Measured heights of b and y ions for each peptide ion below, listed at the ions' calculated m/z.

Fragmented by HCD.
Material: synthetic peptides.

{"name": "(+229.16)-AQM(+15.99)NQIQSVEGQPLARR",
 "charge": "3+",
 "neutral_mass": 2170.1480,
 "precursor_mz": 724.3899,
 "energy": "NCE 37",
 "ms2": {"399.241": [999, "y_7^2"], "175.119": [799, "y_1"], "306.701": [466, "y_5^2"], "429.266": [466, "b_2"], "301.207": [333, "b_1"], "612.394": [200, "y_5"], "818.403": [200, "b_5"], "463.762": [133, "y_8^2"], "513.296": [133, "y_9^2"], "556.812": [133, "y_10^2"], "576.301": [133, "b_3"], "690.344": [133, "b_4"], "797.474": [133, "y_7"], "798.434": [133, "y_14^2"], "931.487": [133, "b_6"], "620.841": [67, "y_11^2"], "926.517": [67, "y_8"], "1112.617": [67, "y_10"]}}

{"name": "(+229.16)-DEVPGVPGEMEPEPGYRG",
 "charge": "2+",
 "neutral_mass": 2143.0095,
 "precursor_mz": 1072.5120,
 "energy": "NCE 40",
 "ms2": {"474.240": [999, "b_2"], "549.278": [539, "y_5"], "345.197": [460, "b_1"], "573.308": [340, "b_3"], "775.373": [250, "y_7"], "727.382": [180, "b_5"], "1318.573": [120, "y_12"], "1571.716": [120, "y_15"], "826.451": [70, "b_6"], "1035.456": [50, "y_9"], "670.361": [40, "b_4"], "232.140": [20, "y_2"], "395.204": [20, "y_3"], "904.416": [20, "y_8"], "1221.521": [20, "y_11"], "452.225": [10, "y_4"], "1164.499": [10, "y_10"], "1474.663": [10, "y_14"], "1670.784": [10, "y_16"]}}

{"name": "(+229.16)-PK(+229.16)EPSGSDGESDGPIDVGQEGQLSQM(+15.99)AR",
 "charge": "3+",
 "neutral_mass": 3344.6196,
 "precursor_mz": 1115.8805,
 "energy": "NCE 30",
 "ms2": {"822.904": [999, "y_15^2"], "1014.002": [819, "b_16^2"], "628.848": [480, "b_8^2"], "1220.569": [460, "y_11"], "1063.536": [330, "b_17^2"], "851.420": [320, "b_13^2"], "956.489": [270, "b_15^2"], "1319.637": [180, "y_12"], "906.446": [170, "y_8"], "721.880": [160, "b_10^2"], "1434.664": [130, "y_13"], "608.282": [120, "y_5"], "1701.833": [120, "b_13"], "1035.489": [110, "y_9"], "1156.076": [100, "b_19^2"], "1256.689": [100, "b_8"], "407.265": [90, "b_3^2"], "721.366": [90, "y_6"], "765.396": [90, "b_11^2"], "1092.047": [90, "b_18^2"], "1644.812": [90, "b_12"], "813.523": [80, "b_3"], "899.947": [80, "b_14^2"], "1313.138": [80, "b_22^2"], "657.359": [60, "b_9^2"], "1163.547": [60, "y_10"], "1442.753": [60, "b_10"], "175.119": [40, "y_1"], "521.250": [40, "y_4"], "1369.680": [40, "b_23^2"], "246.156": [30, "y_2"], "393.191": [30, "y_3"], "499.308": [30, "b_5^2"], "1249.108": [30, "b_21^2"], "571.335": [20, "b_7^2"], "684.481": [20, "b_2"], "849.425": [20, "y_7"], "1413.196": [20, "b_24^2"], "1529.785": [20, "b_11"], "952.444": [10, "y_18^2"], "997.608": [10, "b_5"], "1547.748": [10, "y_14"], "1586.261": [10, "b_27^2"]}}

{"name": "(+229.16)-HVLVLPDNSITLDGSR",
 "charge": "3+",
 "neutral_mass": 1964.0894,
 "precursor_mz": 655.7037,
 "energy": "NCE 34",
 "ms2": {"678.450": [999, "b_4"], "579.382": [659, "b_3"], "791.534": [619, "b_5"], "648.331": [609, "y_6"], "1174.570": [569, "y_11"], "319.172": [400, "y_3"], "339.729": [360, "b_4^2"], "466.298": [360, "b_2"], "290.194": [300, "b_3^2"], "587.789": [260, "y_11^2"], "761.415": [190, "y_7"], "962.490": [190, "y_9"], "367.229": [170, "b_1"], "848.447": [160, "y_8"], "547.283": [140, "y_5"], "1077.517": [130, "y_10"], "175.119": [110, "y_1"], "434.199": [110, "y_4"], "602.848": [60, "b_9^2"], "644.331": [50, "y_12^2"], "233.652": [40, "b_2^2"], "396.271": [40, "b_5^2"], "1287.654": [30, "y_12"], "559.332": [20, "b_8^2"]}}

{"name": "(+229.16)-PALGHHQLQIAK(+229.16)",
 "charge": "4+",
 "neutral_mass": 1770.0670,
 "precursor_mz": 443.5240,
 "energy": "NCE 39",
 "ms2": {"447.313": [999, "y_2"], "485.775": [899, "b_7^2"], "376.276": [679, "y_1"], "421.745": [440, "b_6^2"], "705.424": [420, "b_5"], "542.317": [260, "b_8^2"], "398.260": [220, "b_2"], "560.397": [220, "y_3"], "568.366": [150, "b_4"], "606.346": [100, "b_9^2"], "353.216": [60, "b_5^2"], "511.344": [60, "b_3"], "842.483": [60, "b_6"], "324.186": [30, "b_7^3"], "361.880": [30, "b_8^3"], "404.566": [10, "b_9^3"]}}

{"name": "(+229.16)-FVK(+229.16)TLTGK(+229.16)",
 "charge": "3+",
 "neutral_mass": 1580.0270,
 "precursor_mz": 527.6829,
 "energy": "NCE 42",
 "ms2": {"534.345": [999, "y_3"], "377.239": [789, "b_1"], "376.276": [762, "y_1"], "433.297": [657, "y_2"], "748.477": [526, "y_5"], "476.307": [473, "b_2"], "553.371": [447, "y_6^2"], "467.810": [421, "b_4^2"], "647.429": [421, "y_4"], "602.905": [342, "y_7^2"], "417.286": [289, "b_3^2"], "524.352": [289, "b_5^2"], "574.876": [210, "b_6^2"], "934.613": [79, "b_4"]}}

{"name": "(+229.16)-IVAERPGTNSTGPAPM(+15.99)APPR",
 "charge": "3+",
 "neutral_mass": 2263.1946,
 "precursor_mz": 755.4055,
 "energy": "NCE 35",
 "ms2": {"343.254": [999, "b_1"], "369.224": [999, "y_3"], "790.933": [874, "b_14^2"], "175.119": [624, "y_1"], "399.755": [500, "b_5^2"], "440.262": [500, "y_4"], "442.323": [500, "b_2"], "513.360": [375, "b_3"], "642.402": [375, "b_4"], "706.888": [375, "b_12^2"], "272.172": [125, "y_2"], "342.679": [125, "y_6^2"], "684.350": [125, "y_6"], "852.440": [125, "y_8"], "909.461": [125, "y_9"], "948.496": [125, "b_17^2"], "1010.509": [125, "y_10"]}}

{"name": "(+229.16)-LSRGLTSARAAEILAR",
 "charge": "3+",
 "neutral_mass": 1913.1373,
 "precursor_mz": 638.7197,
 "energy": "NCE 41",
 "ms2": {"175.119": [999, "y_1"], "743.441": [230, "y_7"], "721.917": [210, "b_12^2"], "472.324": [180, "y_4"], "870.520": [180, "b_15^2"], "778.460": [130, "b_13^2"], "246.156": [100, "y_2"], "672.404": [100, "y_6"], "343.254": [80, "b_1"], "586.359": [80, "b_9^2"], "601.367": [70, "y_5"], "835.002": [70, "b_14^2"], "359.240": [60, "y_3"], "664.886": [60, "y_13^2"], "429.274": [40, "b_6^2"], "430.286": [40, "b_2"], "657.396": [40, "b_11^2"], "293.697": [30, "b_3^2"], "485.793": [20, "y_9^2"], "508.309": [20, "b_8^2"], "529.309": [20, "y_10^2"], "621.878": [20, "b_10^2"], "636.375": [20, "y_12^2"]}}

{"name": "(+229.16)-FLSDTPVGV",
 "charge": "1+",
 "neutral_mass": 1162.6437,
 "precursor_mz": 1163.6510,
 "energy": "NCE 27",
 "ms2": {"793.429": [999, "b_5"], "692.382": [899, "b_4"], "989.551": [310, "b_7"], "490.323": [230, "b_2"], "377.239": [130, "b_1"], "577.355": [130, "b_3"], "1046.572": [130, "b_8"], "371.229": [90, "y_4"], "890.482": [40, "b_6"], "472.277": [30, "y_5"], "787.420": [30, "y_8"]}}

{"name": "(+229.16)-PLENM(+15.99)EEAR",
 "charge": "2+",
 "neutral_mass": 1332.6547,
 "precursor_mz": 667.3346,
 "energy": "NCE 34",
 "ms2": {"246.156": [999, "y_2"], "175.119": [410, "y_1"], "569.350": [280, "b_3"], "375.199": [220, "y_3"], "683.393": [170, "b_4"], "1088.513": [150, "b_7"], "440.307": [130, "b_2"], "959.471": [90, "b_6"], "1159.550": [90, "b_8"], "504.241": [60, "y_4"], "765.320": [60, "y_6"], "1007.446": [30, "y_8"], "894.362": [20, "y_7"]}}

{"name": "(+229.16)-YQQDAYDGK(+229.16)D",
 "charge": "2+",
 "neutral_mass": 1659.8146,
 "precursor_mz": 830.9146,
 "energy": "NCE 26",
 "ms2": {"1113.505": [999, "b_7"], "764.378": [929, "b_4"], "548.324": [809, "y_3"], "897.452": [529, "y_6"], "393.234": [160, "b_1"], "1268.596": [150, "y_9"], "826.414": [120, "y_5"], "1012.478": [120, "y_7"], "521.292": [110, "b_2"], "835.415": [110, "b_5"], "1140.537": [100, "y_8"], "663.351": [90, "y_4"], "998.478": [90, "b_6"], "649.351": [60, "b_3"], "1170.526": [50, "b_8"]}}

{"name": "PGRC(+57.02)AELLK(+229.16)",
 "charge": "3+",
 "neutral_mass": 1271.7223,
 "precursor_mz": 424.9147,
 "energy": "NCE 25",
 "ms2": {"376.276": [999, "y_1"], "489.360": [829, "y_2"], "336.150": [539, "b_6^2"], "392.692": [430, "b_7^2"], "671.293": [410, "b_6"], "784.377": [270, "b_7"], "588.342": [260, "y_8^2"], "602.444": [210, "y_3"], "245.184": [110, "y_2^2"], "271.629": [100, "b_5^2"], "449.234": [60, "b_8^2"], "542.250": [50, "b_5"], "559.831": [50, "y_7^2"], "236.110": [20, "b_4^2"], "301.726": [20, "y_3^2"], "731.486": [20, "y_4"], "311.183": [10, "b_3"], "471.213": [10, "b_4"]}}

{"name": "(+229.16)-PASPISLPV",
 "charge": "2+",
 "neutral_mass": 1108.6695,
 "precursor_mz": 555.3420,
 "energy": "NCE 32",
 "ms2": {"215.139": [999, "y_2"], "782.461": [360, "b_6"], "895.545": [270, "b_7"], "485.292": [160, "b_3"], "783.461": [100, "y_8"], "695.429": [80, "b_5"], "328.223": [20, "y_3"], "398.260": [20, "b_2"]}}